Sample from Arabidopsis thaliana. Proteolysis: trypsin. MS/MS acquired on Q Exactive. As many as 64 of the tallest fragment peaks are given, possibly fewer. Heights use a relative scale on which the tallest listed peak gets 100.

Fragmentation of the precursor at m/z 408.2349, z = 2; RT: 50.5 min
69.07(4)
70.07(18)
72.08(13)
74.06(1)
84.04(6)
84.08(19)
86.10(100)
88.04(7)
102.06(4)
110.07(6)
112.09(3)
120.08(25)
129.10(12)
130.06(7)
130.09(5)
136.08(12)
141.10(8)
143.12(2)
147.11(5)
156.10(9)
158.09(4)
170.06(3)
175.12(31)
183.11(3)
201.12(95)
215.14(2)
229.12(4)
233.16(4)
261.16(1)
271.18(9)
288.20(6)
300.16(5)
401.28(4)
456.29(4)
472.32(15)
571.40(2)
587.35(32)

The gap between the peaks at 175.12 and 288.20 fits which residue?
The gap amounts to 113.08; the matching residue is leucine or isoleucine (L/I) at residue mass 113.08.

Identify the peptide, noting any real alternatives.
DIDAILR - 0.98

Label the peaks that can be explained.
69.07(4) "?"
70.07(18) "?"
72.08(13) "?"
74.06(1) "?"
84.04(6) "?"
84.08(19) "?"
86.10(100) "L/I immonium"
88.04(7) "a(1)"
102.06(4) "?"
110.07(6) "?"
112.09(3) "R-NH3 immonium"
120.08(25) "?"
129.10(12) "?"
130.06(7) "?"
130.09(5) "?"
136.08(12) "?"
141.10(8) "?"
143.12(2) "?"
147.11(5) "?"
156.10(9) "?"
158.09(4) "y(1)-NH3"
170.06(3) "?"
175.12(31) "y(1)"
183.11(3) "?"
201.12(95) "a(2)"
215.14(2) "?"
229.12(4) "b(2)"
233.16(4) "?"
261.16(1) "?"
271.18(9) "y(2)-NH3"
288.20(6) "y(2)"
300.16(5) "int(IDA)"
401.28(4) "y(3)"
456.29(4) "?"
472.32(15) "y(4)"
571.40(2) "?"
587.35(32) "y(5)"

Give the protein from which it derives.
Callose synthase 9 (CALS9, Q9SFU6), residues 45 to 51 (not unique: other genes encoding it, 2).

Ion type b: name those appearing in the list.
b2.

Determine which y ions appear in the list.
y1, y2, y3, y4 and y5.